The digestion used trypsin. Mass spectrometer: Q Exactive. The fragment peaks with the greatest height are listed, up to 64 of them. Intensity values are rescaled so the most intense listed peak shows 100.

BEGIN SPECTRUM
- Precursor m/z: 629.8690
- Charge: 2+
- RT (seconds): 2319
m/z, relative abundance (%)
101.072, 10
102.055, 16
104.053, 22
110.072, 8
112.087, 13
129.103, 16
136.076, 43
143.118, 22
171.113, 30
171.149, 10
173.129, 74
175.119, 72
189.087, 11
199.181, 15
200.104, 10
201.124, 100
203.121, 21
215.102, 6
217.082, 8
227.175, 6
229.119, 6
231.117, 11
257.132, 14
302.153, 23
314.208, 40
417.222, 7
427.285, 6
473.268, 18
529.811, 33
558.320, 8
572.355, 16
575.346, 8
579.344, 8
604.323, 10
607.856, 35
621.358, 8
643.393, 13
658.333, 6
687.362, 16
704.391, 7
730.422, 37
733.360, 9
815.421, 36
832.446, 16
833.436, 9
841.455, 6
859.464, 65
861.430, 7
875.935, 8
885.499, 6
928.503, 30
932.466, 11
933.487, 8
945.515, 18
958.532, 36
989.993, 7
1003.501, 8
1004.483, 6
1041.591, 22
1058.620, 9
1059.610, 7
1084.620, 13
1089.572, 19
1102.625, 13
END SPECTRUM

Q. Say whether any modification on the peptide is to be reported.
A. No modification to report.

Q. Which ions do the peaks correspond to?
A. 175.119 (y1); 575.346 (y4); 704.391 (y5); 832.446 (y6); 473.268 (y7++); 1058.620 (y8); 529.811 (y8++); 579.344 (y9++); 201.124 (b2); 314.208 (b3); 427.285 (b4); 815.421 (b7); 928.503 (b8); 1084.620 (b9); 558.320 (y4-NH3); 687.362 (y5-NH3); 1041.591 (y8-NH3); 173.129 (a2); 621.358 (prec-NH3++); 199.181 (internal II-CO); 227.175 (internal II); 101.072 (imm. Q); 102.055 (imm. E); 104.053 (imm. M); 112.087 (imm. R-NH3)

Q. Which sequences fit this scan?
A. TVIIQEMIRR
How sure: very strong
Also possible: none found

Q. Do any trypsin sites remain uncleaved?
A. 1 found, after R9.

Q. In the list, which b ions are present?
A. b2, b3, b4, b7, b8 and b9.